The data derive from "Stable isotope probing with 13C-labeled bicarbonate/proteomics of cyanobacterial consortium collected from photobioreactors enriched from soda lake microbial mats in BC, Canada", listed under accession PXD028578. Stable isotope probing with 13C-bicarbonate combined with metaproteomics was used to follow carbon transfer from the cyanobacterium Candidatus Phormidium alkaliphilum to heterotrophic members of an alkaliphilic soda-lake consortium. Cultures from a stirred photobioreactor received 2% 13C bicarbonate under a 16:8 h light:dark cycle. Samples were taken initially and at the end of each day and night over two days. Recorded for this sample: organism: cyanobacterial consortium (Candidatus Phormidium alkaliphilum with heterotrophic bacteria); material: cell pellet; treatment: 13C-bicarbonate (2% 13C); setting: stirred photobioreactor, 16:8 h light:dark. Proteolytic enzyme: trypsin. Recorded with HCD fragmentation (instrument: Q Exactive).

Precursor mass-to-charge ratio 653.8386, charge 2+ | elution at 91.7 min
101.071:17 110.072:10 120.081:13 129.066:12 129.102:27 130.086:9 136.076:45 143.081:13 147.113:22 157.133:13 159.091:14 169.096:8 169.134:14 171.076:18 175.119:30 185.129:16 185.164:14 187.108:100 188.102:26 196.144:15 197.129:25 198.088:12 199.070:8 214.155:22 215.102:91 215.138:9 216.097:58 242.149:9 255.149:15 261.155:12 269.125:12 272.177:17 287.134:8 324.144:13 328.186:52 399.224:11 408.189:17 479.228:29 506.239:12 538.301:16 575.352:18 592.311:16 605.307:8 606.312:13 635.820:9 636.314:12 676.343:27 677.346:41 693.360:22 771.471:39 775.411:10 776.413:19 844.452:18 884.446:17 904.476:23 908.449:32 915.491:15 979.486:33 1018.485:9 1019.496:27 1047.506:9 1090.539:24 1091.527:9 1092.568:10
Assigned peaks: 147.113: y(1) +K | 261.155: y(2) +N | 408.189: y(3) +M[Oxidation] | 479.228: y(4) +A | 592.311: y(5) +L | 693.360: y(6) +T | 908.449: y(8) +SQ | 979.486: y(9) +A | 1092.568: y(10) +L | 215.102: b(2) +DV | 328.186: b(3) +L | 399.224: b(4) +A | 129.102: y(1)-H2O | 130.086: y(1)-NH3 | 844.452: y(8)-CH4SO | 915.491: y(9)-CH4SO | 187.108: a(2) | 101.071: imm(Q)
Likeliest peptide: DVLASQTLAM[Oxidation]NK
How sure: 0.99
Modifications: oxidation on M10 | Chemical formula: C54H95N15O20S | Monoisotopic mass: 1305.6599 Da | Matched intensity: 40% | Cleavages seen: 9 of 11 | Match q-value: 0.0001 | Residues the ladder does not order: D1-V2, S5-Q6
Probable co-eluting peptide: NTADQVAVEAMR [z=2] - 175.119: y(1) | 216.097: b(2) | 287.134: b(3) | 506.239: y(4) | 605.307: y(5) | 676.343: y(6) | 775.411: y(7)